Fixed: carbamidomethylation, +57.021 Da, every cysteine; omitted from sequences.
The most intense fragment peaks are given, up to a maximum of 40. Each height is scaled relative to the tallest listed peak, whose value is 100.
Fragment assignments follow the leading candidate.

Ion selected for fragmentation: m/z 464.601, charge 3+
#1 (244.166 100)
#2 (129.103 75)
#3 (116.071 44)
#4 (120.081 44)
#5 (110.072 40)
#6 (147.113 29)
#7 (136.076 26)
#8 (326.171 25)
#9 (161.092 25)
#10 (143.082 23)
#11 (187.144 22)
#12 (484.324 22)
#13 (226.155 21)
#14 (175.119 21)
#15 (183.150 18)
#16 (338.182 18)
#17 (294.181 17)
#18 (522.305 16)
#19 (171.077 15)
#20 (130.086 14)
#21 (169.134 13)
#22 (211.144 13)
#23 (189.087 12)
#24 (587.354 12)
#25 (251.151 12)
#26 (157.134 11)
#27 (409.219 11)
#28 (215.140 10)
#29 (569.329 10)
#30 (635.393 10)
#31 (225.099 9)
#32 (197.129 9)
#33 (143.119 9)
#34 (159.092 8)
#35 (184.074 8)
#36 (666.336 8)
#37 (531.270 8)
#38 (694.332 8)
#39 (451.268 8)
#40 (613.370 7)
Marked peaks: 147.11 is y_1 +K, 244.17 is y_2 +P, 569.33 is y_5 +PLD, 189.09 is b_2 +ST, 129.10 is y_1-H2O, 130.09 is y_1-NH3, 226.16 is y_2-H2O, 171.08 is b_2-H2O, 161.09 is a_2, 326.17 is int. PLD, 338.18 is int. LSH, 409.22 is int. ALSH, 451.27 is int. LSHL, 110.07 is immonium H
Peptide call: STALSHLLPLDPK (90%)
Formula: C63H106N16O19; Explained intensity: 50%; Cleavages seen: 4 of 12; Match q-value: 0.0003; Protein's organism: Neurospora crassa; Neutral mass: 1390.781 Da

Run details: The sample was taken from Neurospora crassa. Sample details: strain: FGSC 2489; genotype: wild type; medium: Vogel's salts, pre-grown on 2% sucrose; treatment: D-galacturonic acid + L-rhamnose; dose: 1 mM each; time: 2 minute. Digestion enzyme: trypsin. The data come from Q Exactive.